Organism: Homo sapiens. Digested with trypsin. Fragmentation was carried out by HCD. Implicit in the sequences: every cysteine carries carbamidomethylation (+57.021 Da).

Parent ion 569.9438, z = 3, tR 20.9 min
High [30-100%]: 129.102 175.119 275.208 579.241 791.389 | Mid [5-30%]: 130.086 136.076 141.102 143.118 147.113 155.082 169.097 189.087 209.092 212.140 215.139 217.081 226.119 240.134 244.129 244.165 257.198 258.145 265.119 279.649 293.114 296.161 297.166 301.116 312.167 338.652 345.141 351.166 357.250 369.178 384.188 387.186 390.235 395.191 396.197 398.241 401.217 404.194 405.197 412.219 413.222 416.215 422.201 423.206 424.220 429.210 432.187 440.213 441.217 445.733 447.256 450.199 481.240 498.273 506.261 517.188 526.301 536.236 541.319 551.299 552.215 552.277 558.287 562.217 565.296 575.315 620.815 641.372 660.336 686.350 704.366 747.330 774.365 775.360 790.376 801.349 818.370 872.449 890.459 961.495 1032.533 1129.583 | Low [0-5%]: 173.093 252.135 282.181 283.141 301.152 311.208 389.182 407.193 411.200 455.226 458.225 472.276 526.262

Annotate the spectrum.
y1-H2O 129.102
y1-NH3 130.086
Imm-Y 136.076
int(PA-CO) 141.102
y1 147.113
int(PA) 169.097
int(SE-CO) 189.087
int(SE) 217.081
int(PAA) 240.134
int(DK) 244.129
y2-H2O 257.198
int(AVS) 258.145
int(YE-CO) 265.119
y2 275.208
y5-NH3(2+) 279.649
int(YE) 293.114
int(QGD) 301.116
int(GDK) 301.152
b5(2+) 338.652
int(SEQ) 345.141
int(EPAA) 369.178
int(AVSE) 387.186
y3 390.235
y7(2+) 396.197
a3 422.201
int(QGDK) 429.210
b3-H2O 432.187
y8(2+) 445.733
y4 447.256
b3 450.199
y5-NH3 558.287
b4-NH3 562.217
y11(2+) 565.296
y5 575.315
b4 579.241
y12-H2O(2+) 620.815
y6-H2O 686.350
b6 747.330
y7-NH3 774.365
a7 790.376
y7 791.389
b7-NH3 801.349
b7 818.370
y8-H2O 872.449
y8 890.459
y9 961.495
y10 1032.533
y11 1129.583

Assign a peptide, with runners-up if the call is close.
(carb)-DKYEPAAVSEQGDKK (99%)

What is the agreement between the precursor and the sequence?
The error is -0.9 ppm relative to the theoretical m/z of 569.9443.

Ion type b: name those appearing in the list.
b3, b4, b5, b6 and b7.

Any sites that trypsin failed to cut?
Missed cleavage count: 2; located after K2 and K14.

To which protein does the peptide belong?
Sodium/potassium-transporting ATPase subunit alpha-1 (ATP1A1, P05023), residues 8 to 22.